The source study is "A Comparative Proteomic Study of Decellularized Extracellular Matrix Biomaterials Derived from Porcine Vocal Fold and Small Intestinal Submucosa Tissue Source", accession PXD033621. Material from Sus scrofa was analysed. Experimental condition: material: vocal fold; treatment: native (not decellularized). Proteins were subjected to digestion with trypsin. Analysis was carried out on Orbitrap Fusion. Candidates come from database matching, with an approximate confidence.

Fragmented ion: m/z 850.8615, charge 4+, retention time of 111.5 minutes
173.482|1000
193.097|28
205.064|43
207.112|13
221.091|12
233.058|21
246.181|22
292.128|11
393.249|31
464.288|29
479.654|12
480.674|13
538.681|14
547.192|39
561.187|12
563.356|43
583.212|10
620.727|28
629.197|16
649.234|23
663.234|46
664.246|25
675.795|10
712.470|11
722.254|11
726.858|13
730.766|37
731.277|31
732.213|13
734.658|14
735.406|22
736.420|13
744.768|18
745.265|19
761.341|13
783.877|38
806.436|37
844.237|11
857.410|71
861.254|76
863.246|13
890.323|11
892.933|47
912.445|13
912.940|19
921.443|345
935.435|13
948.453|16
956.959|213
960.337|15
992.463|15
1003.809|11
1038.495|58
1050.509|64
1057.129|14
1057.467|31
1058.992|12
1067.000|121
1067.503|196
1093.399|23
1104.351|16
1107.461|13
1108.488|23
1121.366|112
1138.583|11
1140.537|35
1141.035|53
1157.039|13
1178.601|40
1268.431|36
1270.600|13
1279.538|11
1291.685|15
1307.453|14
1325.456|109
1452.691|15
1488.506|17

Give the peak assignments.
[(246.181, "y2"), (393.249, "y3"), (464.288, "y4"), (563.356, "y5"), (735.406, "y7"), (806.436, "y8"), (1050.509, "y10"), (1178.601, "y11"), (1291.685, "y12"), (1452.691, "y13"), (726.858, "y13++"), (783.877, "y14++"), (857.410, "y15++"), (892.933, "y16++"), (921.443, "y17++"), (956.959, "y18++"), (1038.495, "y19++"), (1067.000, "y20++"), (1140.537, "y21++"), (1270.600, "y23++"), (233.058, "b2"), (732.213, "b6"), (861.254, "b7"), (479.654, "b8++"), (1121.366, "b9"), (561.187, "b9++"), (1268.431, "b10"), (1325.456, "b11"), (663.234, "b11++"), (1488.506, "b12"), (744.768, "b12++"), (912.445, "y17-H2O++"), (912.940, "y17-NH3++"), (948.453, "y18-NH3++"), (844.237, "b7-NH3"), (1104.351, "b9-NH3"), (1307.453, "b11-H2O"), (205.064, "a2"), (193.097, "int(GY-CO)"), (221.091, "int(GY)"), (292.128, "int(GYA)"), (745.265, "b12++ isotope"), (1067.503, "y20++ isotope"), (1141.035, "y21++ isotope")]

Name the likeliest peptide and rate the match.
C(cm)AC(cm)SNHEPYFGYAGAFNC(cm)LKEDAGDVAFVK
ID confidence: 0.99
Alternative assignments: none